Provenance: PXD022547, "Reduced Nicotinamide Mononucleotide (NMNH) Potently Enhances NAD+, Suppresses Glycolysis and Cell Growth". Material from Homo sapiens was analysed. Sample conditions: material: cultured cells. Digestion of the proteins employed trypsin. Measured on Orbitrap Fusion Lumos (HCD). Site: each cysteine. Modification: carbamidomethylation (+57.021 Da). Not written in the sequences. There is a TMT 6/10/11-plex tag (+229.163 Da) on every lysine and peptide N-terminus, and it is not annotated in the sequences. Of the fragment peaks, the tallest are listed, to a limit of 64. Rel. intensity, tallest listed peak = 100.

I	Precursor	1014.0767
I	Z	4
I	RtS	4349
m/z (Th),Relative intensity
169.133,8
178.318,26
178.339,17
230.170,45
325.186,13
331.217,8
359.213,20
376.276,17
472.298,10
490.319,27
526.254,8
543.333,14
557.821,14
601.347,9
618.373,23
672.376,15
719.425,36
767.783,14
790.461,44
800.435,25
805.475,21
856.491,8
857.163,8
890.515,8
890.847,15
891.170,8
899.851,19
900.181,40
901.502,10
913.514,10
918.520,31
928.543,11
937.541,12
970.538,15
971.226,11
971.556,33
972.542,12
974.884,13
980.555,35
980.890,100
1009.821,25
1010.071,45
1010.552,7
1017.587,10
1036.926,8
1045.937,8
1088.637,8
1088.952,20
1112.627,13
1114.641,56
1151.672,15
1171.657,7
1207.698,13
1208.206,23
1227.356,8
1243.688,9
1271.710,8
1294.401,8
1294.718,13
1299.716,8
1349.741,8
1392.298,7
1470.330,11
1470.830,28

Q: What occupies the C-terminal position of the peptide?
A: K, lysine.

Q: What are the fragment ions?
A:
tag ion 230.17
int PVQ 325.19
a1 331.22
b1 359.21
y1 376.28
b2 472.30
y2 490.32
int PGELE 526.25
b3 543.33
y8 2+ 557.82
y3-NH3 601.35
y3 618.37
b4 672.38
y4 719.43
b15 3+ 767.78
y5 790.46
b5 800.44
b16 3+ 805.48
b19 3+ 899.85
b19 3+ isotope 900.18
y6-NH3 901.50
b6 913.51
y6 918.52
b20 3+ 937.54
b7 970.54
b14 2+ 972.54
b21 3+ 980.56
b21 3+ isotope 980.89
p-NH3 4+ 1009.82
p-NH3 4+ isotope 1010.07
y7 1017.59
b23 3+ 1045.94
y8 1114.64
b16 2+ 1207.70
b16 2+ isotope 1208.21
y9 1243.69
b10 1271.71
b21 2+ 1470.33
b21 2+ isotope 1470.83

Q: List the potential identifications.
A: ELAEQLGLSTGEKEKLPGELEPVQATQNK
Estimated confidence: 99%